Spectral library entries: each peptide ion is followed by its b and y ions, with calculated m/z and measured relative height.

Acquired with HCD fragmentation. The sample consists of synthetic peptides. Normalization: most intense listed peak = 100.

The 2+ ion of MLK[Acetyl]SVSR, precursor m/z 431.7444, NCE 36
> mass=175.119, height=19 [y1]
> mass=262.151, height=10 [y2]
> mass=309.682, height=4 [y5^2]
> mass=361.219, height=10 [y3]
> mass=415.237, height=6 [b3]
> mass=448.251, height=73 [y4]
> mass=601.338, height=6 [b5]
> mass=618.357, height=100 [y5]
> mass=731.441, height=38 [y6]

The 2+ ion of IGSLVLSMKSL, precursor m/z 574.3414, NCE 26
> mass=171.113, height=28 [b2]
> mass=258.145, height=38 [b3]
> mass=371.229, height=27 [b4]
> mass=389.231, height=20 [y7^2]
> mass=445.773, height=6 [y8^2]
> mass=465.278, height=22 [b9^2]
> mass=470.297, height=49 [b5]
> mass=489.289, height=8 [y9^2]
> mass=508.794, height=3 [b10^2]
> mass=583.381, height=14 [b6]
> mass=678.385, height=100 [y6]
> mass=777.454, height=61 [y7]
> mass=890.538, height=12 [y8]
> mass=929.549, height=22 [b9]
> mass=977.570, height=18 [y9]
> mass=1034.591, height=27 [y10]

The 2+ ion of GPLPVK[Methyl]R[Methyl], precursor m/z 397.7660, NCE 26
> mass=155.081, height=52 [b2]
> mass=189.135, height=9 [y1]
> mass=264.187, height=51 [y4^2]
> mass=268.166, height=10 [b3]
> mass=320.729, height=6 [y5^2]
> mass=331.245, height=2 [y2]
> mass=365.218, height=2 [b4]
> mass=369.255, height=8 [y6^2]
> mass=430.314, height=4 [y3]
> mass=527.366, height=100 [y4]
> mass=640.450, height=17 [y5]

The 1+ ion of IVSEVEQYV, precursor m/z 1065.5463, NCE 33
> mass=118.086, height=17 [y1]
> mass=213.160, height=89 [b2]
> mass=281.150, height=33 [y2]
> mass=300.192, height=38 [b3]
> mass=409.208, height=5 [y3]
> mass=429.234, height=100 [b4]
> mass=528.303, height=30 [b5]
> mass=657.345, height=22 [b6]
> mass=785.404, height=8 [b7]
> mass=948.467, height=4 [b8]

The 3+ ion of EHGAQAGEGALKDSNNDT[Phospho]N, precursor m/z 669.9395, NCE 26
> mass=133.061, height=57 [y1]
> mass=267.109, height=47 [b2]
> mass=324.130, height=6 [b3]
> mass=326.146, height=7 [b7^2]
> mass=390.667, height=11 [b8^2]
> mass=419.178, height=35 [b9^2]
> mass=429.102, height=7 [y3]
> mass=454.696, height=21 [b10^2]
> mass=511.239, height=13 [b11^2]
> mass=523.226, height=13 [b5]
> mass=543.145, height=7 [y4]
> mass=594.263, height=36 [b6]
> mass=651.284, height=25 [b7]
> mass=676.315, height=18 [b14^2]
> mass=733.337, height=39 [b15^2]
> mass=780.327, height=24 [b8]
> mass=790.358, height=41 [b16^2]
> mass=837.349, height=24 [b9]
> mass=847.872, height=100 [b17^2]
> mass=908.386, height=45 [b10]
> mass=987.341, height=25 [y8]
> mass=1021.470, height=28 [b11]
> mass=1100.426, height=10 [y9]